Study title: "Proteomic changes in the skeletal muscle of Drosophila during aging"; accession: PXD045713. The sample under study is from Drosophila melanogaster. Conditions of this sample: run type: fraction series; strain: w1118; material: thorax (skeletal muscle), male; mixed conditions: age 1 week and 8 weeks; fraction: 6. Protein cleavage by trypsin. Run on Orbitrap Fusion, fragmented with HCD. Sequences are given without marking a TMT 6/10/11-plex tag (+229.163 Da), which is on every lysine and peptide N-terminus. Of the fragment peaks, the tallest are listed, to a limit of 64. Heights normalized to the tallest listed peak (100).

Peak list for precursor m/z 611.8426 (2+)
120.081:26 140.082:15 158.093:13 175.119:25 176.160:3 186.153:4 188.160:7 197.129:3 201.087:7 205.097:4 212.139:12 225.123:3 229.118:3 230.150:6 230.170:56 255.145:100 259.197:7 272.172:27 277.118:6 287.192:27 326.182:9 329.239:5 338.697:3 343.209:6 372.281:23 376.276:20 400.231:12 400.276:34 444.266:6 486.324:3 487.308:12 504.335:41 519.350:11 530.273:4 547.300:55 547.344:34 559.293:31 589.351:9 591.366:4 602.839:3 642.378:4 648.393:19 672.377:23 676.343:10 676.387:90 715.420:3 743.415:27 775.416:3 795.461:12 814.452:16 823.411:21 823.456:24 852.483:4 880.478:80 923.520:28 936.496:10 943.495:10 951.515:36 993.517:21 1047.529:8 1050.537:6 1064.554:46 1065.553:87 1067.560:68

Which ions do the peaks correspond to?
175.119 -> y1, 272.172 -> y2, 343.209 -> y3, 400.231 -> y4, 547.300 -> y5, 676.343 -> y6, 823.411 -> y7, 936.496 -> y8, 287.192 -> b1, 400.276 -> b2, 547.344 -> b3, 676.387 -> b4, 823.456 -> b5, 880.478 -> b6, 951.515 -> b7, 158.093 -> y1-17, 255.145 -> y2-17, 326.182 -> y3-17, 530.273 -> y5-17, 259.197 -> a1, 372.281 -> a2, 519.350 -> a3, 648.393 -> a4, 795.461 -> a5, 852.483 -> a6, 923.520 -> a7, 602.839 -> p-18^2, 205.097 -> int(FG), 277.118 -> int(FE), 120.081 -> immonium F, 230.170 -> tag ion

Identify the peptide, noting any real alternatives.
GLFEFGAPR [confident, 99%]
Probably co-isolated: VDDLAAELDASQK (3+, m/z 611.67): 376.276 -> y1, 444.266 -> b2, 504.335 -> y2, 559.293 -> b3, 591.366 -> y3, 672.377 -> b4, 743.415 -> b5, 814.452 -> b6, 943.495 -> b7